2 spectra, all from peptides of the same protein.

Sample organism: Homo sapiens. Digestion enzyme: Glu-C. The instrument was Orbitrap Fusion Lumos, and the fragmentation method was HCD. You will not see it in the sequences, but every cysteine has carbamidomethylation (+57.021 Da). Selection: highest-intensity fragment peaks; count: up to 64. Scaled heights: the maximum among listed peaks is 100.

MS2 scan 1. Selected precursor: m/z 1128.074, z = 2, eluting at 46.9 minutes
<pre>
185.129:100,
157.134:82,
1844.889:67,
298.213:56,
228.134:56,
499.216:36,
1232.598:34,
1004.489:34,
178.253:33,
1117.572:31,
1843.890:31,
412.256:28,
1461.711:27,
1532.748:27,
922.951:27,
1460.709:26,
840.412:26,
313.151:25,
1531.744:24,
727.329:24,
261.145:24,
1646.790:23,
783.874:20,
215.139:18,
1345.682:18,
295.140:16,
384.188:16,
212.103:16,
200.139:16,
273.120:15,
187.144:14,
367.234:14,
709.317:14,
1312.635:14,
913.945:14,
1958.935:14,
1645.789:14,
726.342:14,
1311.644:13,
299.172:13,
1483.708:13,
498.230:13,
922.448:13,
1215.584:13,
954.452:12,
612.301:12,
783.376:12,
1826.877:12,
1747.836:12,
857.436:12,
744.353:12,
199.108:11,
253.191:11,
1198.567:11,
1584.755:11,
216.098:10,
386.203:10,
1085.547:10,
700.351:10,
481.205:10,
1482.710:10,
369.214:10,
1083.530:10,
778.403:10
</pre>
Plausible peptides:
1. AIINPTNADIDLKDDLGNTLE: confident
Fragment assignments:
  157.134 a2
  185.129 b2
  187.144 int TL-CO
  199.108 int PT
  200.139 int IN-CO
  212.103 int NP
  215.139 int TL
  216.098 int TN
  228.134 int IN
  261.145 y2
  273.120 int GNT
  295.140 int NPT-H2O
  298.213 b3
  313.151 int NPT
  384.188 int PTNA
  386.203 int LGNT
  412.256 b4
  499.216 int PTNAD
  612.301 int PTNADI
  778.403 b8-NH3
  922.448 y17++
  922.951 y17++ M+1
  1004.489 y9
  1117.572 y10
  1232.598 y11
  1345.682 y12
  1460.709 y13
  1461.711 y13 M+1
  1531.744 y14
  1532.748 y14 M+1
  1645.789 y15
  1646.790 y15 M+1
  1826.877 y17-NH3
  1843.890 y17
  1844.889 y17 M+1

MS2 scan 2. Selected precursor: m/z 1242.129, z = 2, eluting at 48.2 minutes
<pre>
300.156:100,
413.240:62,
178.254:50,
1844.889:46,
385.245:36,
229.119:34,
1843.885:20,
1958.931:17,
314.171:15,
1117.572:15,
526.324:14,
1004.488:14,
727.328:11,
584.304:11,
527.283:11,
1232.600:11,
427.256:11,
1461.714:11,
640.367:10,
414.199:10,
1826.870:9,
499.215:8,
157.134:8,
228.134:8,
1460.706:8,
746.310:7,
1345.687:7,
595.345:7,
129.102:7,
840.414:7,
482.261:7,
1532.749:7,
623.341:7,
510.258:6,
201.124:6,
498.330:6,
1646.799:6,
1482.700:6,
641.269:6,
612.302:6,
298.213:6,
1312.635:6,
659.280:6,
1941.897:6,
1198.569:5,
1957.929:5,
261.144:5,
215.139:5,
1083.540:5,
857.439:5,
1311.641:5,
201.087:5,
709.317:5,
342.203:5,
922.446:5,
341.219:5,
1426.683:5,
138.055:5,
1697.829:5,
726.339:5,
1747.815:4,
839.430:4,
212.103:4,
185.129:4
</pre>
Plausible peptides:
1. VEAIINPTNADIDLKDDLGNTLE: confident
Fragment assignments:
  157.134 int AI-CO
  185.129 int AI
  201.087 int EA
  201.124 a2
  212.103 int NP
  215.139 int TL
  228.134 int IN
  229.119 b2
  261.144 y2
  298.213 int AII
  300.156 b3
  314.171 int EAI
  341.219 int IIN
  342.203 int IDL
  385.245 a4
  413.240 b4
  414.199 int NADI
  427.256 int EAII
  498.330 a5
  499.215 int PTNAD
  526.324 b5
  612.302 int PTNADI
  623.341 b6-NH3
  640.367 b6
  922.446 y17++
  1004.488 y9
  1083.540 y20-H2O++
  1117.572 y10
  1232.600 y11
  1345.687 y12
  1460.706 y13
  1461.714 y13 M+1
  1826.870 y17-NH3
  1843.885 y17
  1957.929 y18

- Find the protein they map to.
  Isoform 2 of Core histone macro-H2A.1 (MACROH2A1, O75367-1).

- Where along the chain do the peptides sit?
  VEAIINPTNADIDLKDDLGNTLE (212-234), AIINPTNADIDLKDDLGNTLE (214-234).

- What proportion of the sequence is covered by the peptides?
  Of the 372 residues in the protein, the peptides cover 23, or 6%.